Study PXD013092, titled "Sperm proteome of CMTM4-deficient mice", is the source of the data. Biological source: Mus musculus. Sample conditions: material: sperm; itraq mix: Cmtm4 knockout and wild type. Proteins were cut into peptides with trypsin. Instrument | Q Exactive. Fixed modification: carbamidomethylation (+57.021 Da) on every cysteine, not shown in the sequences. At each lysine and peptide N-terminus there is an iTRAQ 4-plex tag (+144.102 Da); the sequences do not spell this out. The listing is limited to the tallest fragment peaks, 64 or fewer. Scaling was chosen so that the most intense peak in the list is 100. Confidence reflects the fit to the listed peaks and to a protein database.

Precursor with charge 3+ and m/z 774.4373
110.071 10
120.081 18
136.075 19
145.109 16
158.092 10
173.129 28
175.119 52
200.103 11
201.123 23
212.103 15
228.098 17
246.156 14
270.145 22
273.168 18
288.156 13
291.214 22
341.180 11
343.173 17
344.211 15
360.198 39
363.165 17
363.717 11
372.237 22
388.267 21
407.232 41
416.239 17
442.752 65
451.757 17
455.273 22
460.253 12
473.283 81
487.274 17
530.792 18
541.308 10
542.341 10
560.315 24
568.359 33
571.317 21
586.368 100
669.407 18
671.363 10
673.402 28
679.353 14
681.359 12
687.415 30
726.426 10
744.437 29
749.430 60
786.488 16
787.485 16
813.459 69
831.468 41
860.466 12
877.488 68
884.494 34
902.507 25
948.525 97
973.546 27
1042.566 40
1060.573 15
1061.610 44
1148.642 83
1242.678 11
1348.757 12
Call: QVTITGSAASISLAQYLINAR (99%)
PTMs: only the fixed ones
Share of listed intensity explained: 72%
Backbone bonds with an ion: 18 of 20
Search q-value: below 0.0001
Protein: Poly(rC)-binding protein 1 (Pcbp1, P60335)
Location: 326-346
Species: Mus musculus
Order not shown by the fragments: Y16-I18
Peak identities: y1 175.119, y2 246.156, y3 360.198, y6 749.430, y7 877.488, y8 948.525, y9 1061.610, y10 1148.642, y12 1348.757, b1 273.168, b2 372.237, b3 473.283, b4 586.368, b5 687.415, b6 744.437, b7 831.468, b8 902.507, b9 973.546, b10 1060.573, y1-NH3 158.092, y3-NH3 343.173, y7-NH3 860.466, b3-H2O 455.273, b4-H2O 568.359, b5-H2O 669.407, b6-H2O 726.426, b7-H2O 813.459, b8-H2O 884.494, b10-H2O 1042.566, b12-H2O 1242.678, internal VT-CO 173.129, internal AQ 200.103, internal VT 201.123, internal SIS-H2O 270.145, internal SIS 288.156, internal AQY 363.165, immonium Y 136.075, whole tag 145.109